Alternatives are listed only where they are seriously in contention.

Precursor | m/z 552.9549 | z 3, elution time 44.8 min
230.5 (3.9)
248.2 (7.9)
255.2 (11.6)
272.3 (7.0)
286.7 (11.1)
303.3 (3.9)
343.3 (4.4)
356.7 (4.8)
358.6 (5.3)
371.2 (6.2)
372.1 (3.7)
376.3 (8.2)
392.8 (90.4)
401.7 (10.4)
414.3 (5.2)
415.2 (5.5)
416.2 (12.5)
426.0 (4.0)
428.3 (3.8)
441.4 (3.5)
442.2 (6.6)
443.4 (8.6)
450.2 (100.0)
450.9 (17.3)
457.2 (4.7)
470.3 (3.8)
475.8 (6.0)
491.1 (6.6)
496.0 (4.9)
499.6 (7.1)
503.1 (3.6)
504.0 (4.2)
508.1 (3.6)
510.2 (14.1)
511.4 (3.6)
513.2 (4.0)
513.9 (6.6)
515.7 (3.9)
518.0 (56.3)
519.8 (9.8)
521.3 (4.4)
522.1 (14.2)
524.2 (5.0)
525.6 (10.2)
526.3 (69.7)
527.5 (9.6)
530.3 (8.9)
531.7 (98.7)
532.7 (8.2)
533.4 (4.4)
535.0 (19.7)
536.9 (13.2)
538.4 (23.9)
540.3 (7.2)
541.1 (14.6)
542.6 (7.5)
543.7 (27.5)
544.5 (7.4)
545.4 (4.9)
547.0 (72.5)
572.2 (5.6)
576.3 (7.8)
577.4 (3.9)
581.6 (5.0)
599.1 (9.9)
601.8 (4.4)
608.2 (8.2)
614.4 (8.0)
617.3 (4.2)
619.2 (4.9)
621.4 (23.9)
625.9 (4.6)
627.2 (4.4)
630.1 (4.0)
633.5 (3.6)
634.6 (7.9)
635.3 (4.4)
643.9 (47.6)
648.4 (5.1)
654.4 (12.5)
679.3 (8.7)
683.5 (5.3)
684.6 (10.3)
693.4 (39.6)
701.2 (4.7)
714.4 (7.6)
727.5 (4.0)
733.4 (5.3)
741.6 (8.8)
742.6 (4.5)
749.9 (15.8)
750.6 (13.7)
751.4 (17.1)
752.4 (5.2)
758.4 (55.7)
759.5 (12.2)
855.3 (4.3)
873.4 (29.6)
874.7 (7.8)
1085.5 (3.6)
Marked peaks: 442.2 -> y(4); 614.4 -> y(6); 758.4 -> y(8); 873.4 -> y(9); 1085.5 -> y(11); 621.4 -> y(12)(2+); 416.2 -> b(2); 572.2 -> b(3); 286.7 -> b(3)(2+); 392.8 -> b(5)(2+); 450.2 -> b(6)(2+); 522.1 -> b(8)(2+); 608.2 -> b(10)(2+); 643.9 -> b(11)(2+); 693.4 -> b(12)(2+); 255.2 -> y(2)-NH3; 526.3 -> y(5)-NH3; 547.0 -> precursor-H2O(3+); 527.5 -> y(5)-NH3+i; 759.5 -> y(8)+i
Top candidate: (+229.16)-ADRPDDGSATAVPR - very high, 99%
Modified residues: a TMT 6/10/11-plex tag on the N-terminus
Elemental formula: C65[13C]4H114N21[15N]O25
Calculated mass: 1655.8430 Da
Explained intensity: 46%
Backbone bonds with an ion: 8 of 13
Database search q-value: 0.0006
Protein's organism: Paratrimastix pyriformis
Residues whose order the peaks leave open: A1-D2, P4-D5, G7-S8, A9-T10, P13-R14

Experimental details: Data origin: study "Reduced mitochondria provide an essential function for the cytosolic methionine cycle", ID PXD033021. Sample source (organism): Paratrimastix pyriformis. Sample conditions: material: cells; tmt channels: differential centrifugation subcellular fractions (LOPIT). Protease: trypsin. The fragmentation method was CID, and the measurements were made on Orbitrap Fusion. Fragments were measured at unit resolution, so match them within 0.5 m/z.